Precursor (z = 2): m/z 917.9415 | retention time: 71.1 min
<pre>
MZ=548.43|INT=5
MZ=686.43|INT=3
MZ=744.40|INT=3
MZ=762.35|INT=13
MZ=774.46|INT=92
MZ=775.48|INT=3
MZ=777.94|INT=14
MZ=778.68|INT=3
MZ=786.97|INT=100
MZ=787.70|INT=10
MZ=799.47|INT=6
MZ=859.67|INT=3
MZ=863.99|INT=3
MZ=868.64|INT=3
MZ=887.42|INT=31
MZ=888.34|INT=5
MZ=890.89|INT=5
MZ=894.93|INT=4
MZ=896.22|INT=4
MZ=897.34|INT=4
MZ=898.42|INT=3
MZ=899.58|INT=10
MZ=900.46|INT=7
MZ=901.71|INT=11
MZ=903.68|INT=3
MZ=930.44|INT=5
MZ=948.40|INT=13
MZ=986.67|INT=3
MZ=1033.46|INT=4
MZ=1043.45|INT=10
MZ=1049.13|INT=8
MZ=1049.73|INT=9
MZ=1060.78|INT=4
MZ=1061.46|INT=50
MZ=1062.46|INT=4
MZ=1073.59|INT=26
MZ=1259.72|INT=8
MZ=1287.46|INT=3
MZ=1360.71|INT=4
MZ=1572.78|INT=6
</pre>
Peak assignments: y7 = 774.46, y8 = 887.42, y9 = 1073.59, y10 = 1259.72, y11 = 1360.71, y13 = 1572.78, y13++ = 786.97, y14++ = 868.64, b6 = 762.35, b7 = 948.40, b8 = 1061.46, b10 = 1287.46, y13-H2O++ = 777.94, b6-H2O = 744.40, b7-H2O = 930.44, b8-H2O = 1043.45, a8 = 1033.46, y7 13C = 775.48, y8 13C = 888.34, b8 13C = 1062.46
Best match: VYPDTWWLPESGTQR - almost certain
Mods: none
Chemical formula: C85H119N21O25
Monoisotopic mass: 1833.8686 Da
Mass error: -0.1 ppm
Cleavages seen: 8 of 14
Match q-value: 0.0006
Observed mass: 1833.868 Da

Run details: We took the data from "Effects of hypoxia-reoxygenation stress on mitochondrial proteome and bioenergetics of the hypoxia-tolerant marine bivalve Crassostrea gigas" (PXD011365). Taxonomy: Magallana gigas. Conditions of this sample: material: gill mitochondria. The proteins had been digested by trypsin. The peptide ions were fragmented by CID. MS2 resolution: low (0.5 m/z tolerance).